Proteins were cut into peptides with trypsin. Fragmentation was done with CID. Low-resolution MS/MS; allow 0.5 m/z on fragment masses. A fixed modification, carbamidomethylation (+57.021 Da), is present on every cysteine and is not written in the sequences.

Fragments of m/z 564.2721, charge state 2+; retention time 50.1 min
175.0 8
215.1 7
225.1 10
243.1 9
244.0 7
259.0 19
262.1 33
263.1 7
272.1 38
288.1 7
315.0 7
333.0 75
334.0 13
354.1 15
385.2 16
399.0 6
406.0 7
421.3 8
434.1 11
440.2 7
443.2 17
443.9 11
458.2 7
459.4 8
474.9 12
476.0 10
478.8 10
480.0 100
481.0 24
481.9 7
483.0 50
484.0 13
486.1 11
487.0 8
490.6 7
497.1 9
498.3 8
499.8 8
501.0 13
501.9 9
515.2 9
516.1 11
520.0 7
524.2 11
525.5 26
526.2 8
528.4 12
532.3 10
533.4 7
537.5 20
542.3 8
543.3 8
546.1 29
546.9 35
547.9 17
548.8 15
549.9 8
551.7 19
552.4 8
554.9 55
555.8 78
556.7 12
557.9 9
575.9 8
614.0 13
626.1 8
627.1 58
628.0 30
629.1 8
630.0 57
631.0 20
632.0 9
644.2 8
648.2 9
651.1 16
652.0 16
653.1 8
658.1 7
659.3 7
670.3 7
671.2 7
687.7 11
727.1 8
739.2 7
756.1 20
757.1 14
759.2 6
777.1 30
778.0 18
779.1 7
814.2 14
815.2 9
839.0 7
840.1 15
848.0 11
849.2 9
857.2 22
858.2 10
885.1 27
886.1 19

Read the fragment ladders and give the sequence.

The 2+ precursor ion, m/z 564.2721, has neutral mass 1126.530 Da.

Beginning at water plus a proton (19.018), read the y ions from the C-terminus:
y1 175.0: +156.0 = R
y2 262.1: +87.1 = S
y3 333.0: +70.9 = A
y4 480.0: +147.0 = F
y5 627.1: +147.1 = F
y6 756.1: +129.0 = E
What is left from the last y ion to MH+: 371.4 = unidentified residues

b series | from N-terminus | start H+ (1.007):
b2 243.1: +242.1 = a gap consistent with E + L/I, or K/Q + N
b4 501.0: +257.9 = tentatively E + E
b5 648.2: +147.2 = F

b 243.1 plus y 756.1 differs from the neutral mass plus two protons by 129.3 = E

Partial sequence: <242.1>EEFFASR.

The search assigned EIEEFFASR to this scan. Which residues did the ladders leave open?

The gap of 242.1 is EI, calculated 242.127.
The peptide's calculated mass is 1126.529 Da.

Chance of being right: 99%
Assigned peaks:
ion	m/z
y1	175.0
b2	243.1
y2	262.1
y3-H2O	315.0
y3	333.0
y7^2	443.2
y4	480.0
y4+i	481.0
b4-H2O	483.0
b4-H2O+i	484.0
b4	501.0
precursor-H2O^2	554.9
y5	627.1
y5+i	628.0
b5-H2O	630.0
b5-H2O+i	631.0
b5	648.2
y6	756.1